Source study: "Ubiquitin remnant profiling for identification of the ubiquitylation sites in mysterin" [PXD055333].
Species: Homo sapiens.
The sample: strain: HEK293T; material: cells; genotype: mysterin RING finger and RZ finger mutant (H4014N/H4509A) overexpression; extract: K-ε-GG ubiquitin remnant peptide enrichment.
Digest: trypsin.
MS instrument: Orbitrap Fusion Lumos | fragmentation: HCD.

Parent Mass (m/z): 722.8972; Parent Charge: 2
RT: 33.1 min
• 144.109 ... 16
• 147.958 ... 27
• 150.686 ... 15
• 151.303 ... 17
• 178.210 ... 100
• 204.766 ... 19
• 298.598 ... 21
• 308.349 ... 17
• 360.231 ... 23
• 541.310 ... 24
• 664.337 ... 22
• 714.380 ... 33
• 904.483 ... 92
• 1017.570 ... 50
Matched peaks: 360.231: y3 +KGR | 904.483: y8 | 1017.570: y9 +I | 541.310: b4 | 714.380: precursor-17^2+
Peptide: ANK(+114.04)ITITNDKGR
Match confidence: highly likely, 90%
Chemical formula: C59H105N21O21
Theoretical neutral mass: 1443.7794 Da
Cleavages seen: 3 of 11
Observed mass: 1443.780 Da
Residues the ladder does not order: A1-K3, T5-D9, K10-R12